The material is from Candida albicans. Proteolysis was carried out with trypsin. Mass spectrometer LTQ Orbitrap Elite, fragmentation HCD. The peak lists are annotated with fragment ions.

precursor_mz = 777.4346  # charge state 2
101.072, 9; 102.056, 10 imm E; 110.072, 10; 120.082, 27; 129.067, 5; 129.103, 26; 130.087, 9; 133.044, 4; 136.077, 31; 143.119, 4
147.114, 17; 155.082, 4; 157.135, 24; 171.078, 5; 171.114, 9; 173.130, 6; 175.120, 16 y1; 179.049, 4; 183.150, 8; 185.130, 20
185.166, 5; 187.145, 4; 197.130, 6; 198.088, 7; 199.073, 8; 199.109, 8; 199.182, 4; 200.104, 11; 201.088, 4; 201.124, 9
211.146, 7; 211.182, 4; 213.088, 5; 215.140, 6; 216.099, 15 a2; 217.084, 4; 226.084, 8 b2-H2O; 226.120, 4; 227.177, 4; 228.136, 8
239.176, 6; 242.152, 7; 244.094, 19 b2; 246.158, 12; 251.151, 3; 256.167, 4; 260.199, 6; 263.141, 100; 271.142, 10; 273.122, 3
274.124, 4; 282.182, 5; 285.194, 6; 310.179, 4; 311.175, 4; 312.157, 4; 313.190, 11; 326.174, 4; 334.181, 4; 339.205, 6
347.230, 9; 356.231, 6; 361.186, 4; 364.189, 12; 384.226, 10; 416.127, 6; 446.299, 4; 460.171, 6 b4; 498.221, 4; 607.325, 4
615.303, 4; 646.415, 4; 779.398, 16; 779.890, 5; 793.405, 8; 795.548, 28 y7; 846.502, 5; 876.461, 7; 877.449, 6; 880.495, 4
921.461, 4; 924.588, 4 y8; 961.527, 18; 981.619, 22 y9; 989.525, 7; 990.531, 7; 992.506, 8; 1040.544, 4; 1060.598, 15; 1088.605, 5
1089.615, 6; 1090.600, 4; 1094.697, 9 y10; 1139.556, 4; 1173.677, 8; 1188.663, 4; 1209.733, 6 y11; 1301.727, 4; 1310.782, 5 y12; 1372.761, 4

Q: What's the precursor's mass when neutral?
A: It is 1552.855 Da, since (m/z − 1.00728) × 2 gives that value.

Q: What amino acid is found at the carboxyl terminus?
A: That is arginine (R).

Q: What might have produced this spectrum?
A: NETDLGEPIAILLR
Posterior probability: 99%